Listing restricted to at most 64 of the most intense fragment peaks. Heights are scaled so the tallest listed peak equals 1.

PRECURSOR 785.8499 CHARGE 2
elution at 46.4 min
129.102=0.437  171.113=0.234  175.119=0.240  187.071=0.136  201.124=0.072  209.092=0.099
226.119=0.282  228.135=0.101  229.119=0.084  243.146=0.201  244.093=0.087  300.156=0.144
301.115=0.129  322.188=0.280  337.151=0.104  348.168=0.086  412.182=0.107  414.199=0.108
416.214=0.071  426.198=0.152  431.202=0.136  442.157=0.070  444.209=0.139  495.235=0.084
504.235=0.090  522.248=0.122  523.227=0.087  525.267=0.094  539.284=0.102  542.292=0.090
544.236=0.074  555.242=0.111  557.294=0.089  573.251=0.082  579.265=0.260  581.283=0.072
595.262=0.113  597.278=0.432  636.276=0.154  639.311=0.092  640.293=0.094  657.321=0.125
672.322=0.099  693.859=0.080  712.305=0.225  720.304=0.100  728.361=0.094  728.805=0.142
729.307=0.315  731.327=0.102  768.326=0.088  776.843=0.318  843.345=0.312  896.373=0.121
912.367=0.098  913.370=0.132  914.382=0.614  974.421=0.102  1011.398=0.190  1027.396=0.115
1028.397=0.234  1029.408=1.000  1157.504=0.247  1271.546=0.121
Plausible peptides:
* IGENKDAMDGW(+31.99)FR [good]
Mods: dioxidation on W11 | Elemental formula: C67H99N19O23S | Precursor error: -1.9 ppm | Explained intensity: 64% | Backbone bonds with an ion: 11 of 12 | Order not fixed by the main ion series: G10-W11
Annotation:
171.113: b2
175.119: y1
187.071: int. GE
243.146: int. NK
244.093: int. EN
300.156: b3
301.115: int. GEN
322.188: y2
414.199: b4
522.248: y3-H2O
523.227: y3-NH3
525.267: b5-NH3
542.292: b5
579.265: y4-H2O
597.278: y4
636.276: y10++
639.311: b6-H2O
640.293: b6-NH3
657.321: b6
712.305: y5
720.304: y12-H2O++
728.361: b7
729.307: y12++
776.843: p-H2O++
843.345: y6
896.373: y7-H2O
914.382: y7
974.421: b9
1011.398: y8-H2O
1029.408: y8
1157.504: y9
1271.546: y10

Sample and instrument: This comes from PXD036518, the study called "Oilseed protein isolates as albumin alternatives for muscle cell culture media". Recorded for this sample: organism: Glycine max; material: soybean protein isolate; extract: alkaline extraction, acid precipitation, soluble at pH 7.2, ultrafiltration 3 kDa. Proteolysis: trypsin. These are HCD spectra acquired on Orbitrap Exploris 480.